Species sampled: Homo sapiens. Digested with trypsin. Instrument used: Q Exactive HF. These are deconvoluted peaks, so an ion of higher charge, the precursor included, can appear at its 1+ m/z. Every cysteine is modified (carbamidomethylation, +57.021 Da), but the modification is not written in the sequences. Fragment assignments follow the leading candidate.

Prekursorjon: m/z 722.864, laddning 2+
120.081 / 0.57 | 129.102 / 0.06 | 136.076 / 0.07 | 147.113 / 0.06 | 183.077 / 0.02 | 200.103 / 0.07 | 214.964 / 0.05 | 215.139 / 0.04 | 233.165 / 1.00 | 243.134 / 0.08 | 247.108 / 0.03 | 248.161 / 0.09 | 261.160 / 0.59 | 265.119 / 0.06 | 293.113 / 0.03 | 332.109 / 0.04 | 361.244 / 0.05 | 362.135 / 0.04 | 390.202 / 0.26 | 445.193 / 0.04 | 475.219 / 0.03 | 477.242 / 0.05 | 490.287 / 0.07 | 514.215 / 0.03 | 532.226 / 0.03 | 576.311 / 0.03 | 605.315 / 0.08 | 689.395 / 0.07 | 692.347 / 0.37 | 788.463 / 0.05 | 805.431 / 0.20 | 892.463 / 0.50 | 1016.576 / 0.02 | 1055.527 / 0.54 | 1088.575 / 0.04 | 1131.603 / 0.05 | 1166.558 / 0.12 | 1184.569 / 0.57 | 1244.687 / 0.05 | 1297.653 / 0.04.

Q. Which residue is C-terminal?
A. Lysine (K)

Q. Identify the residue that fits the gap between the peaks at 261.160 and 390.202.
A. Difference 129.042, in line with glutamate (E) (residue mass 129.043).

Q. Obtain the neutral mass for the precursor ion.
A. Using (m/z − 1.00728) × 2, the mass is 1443.713 Da.

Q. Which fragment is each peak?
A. 120.081: F immonium | 129.102: y1-H2O | 136.076: Y immonium | 147.113: y1 | 215.139: int IT | 233.165: a2 | 243.134: int LE | 248.161: y2 | 261.160: b2 | 265.119: int EY-CO | 293.113: int EY | 332.109: int SDE | 361.244: y3 | 390.202: b3 | 445.193: int ISDE | 490.287: y4 | 605.315: y5 | 692.347: y6 | 805.431: y7 | 892.463: y8 | 1055.527: y9 | 1166.558: y10-H2O | 1184.569: y10 | 1297.653: y11

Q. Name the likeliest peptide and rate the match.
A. FLEYSISDEITK
Confidence: confident, 99%